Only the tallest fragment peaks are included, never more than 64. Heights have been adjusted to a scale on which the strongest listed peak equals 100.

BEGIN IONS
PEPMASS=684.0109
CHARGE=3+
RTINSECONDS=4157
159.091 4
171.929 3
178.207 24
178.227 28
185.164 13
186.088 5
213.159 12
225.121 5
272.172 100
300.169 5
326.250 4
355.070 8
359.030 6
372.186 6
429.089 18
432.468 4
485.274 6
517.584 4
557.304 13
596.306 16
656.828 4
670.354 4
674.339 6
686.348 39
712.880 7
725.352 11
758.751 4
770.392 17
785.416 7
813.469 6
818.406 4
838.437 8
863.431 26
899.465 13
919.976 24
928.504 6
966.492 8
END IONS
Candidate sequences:
* [-17.0265]-QLEK[+114.0429]ELQGQNVEAVDPR: 0.99
Modifications: cyclisation to pyroglutamate on the N-terminus and a diglycine remnant of ubiquitin on K4
Formula: C86H140N26O32
Monoisotopic mass: 2049.0127 Da
Precursor mass error: -0.9 ppm
Organism: Homo sapiens
Residues the ladder does not order: Q1-L2, E3-K4, G8-Q9, A13-D15, P16-R17
Peak labels: 272.172 -> y2; 557.304 -> y5; 686.348 -> y6; 785.416 -> y7; 899.465 -> y8; 225.121 -> b2; 596.306 -> b4; 725.352 -> b5; 838.437 -> b6; 966.492 -> b7; 674.339 -> b11-NH3²⁺; 186.088 -> internal QG; 372.186 -> internal EK[+114.0429]; 485.274 -> internal LEK[+114.0429]

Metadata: Sample: Homo sapiens. The sample: strain: HEK293T; material: cells; extract: K-ε-GG ubiquitin remnant peptide enrichment. Digestion of the proteins employed trypsin. Instrument: Orbitrap Fusion Lumos, HCD.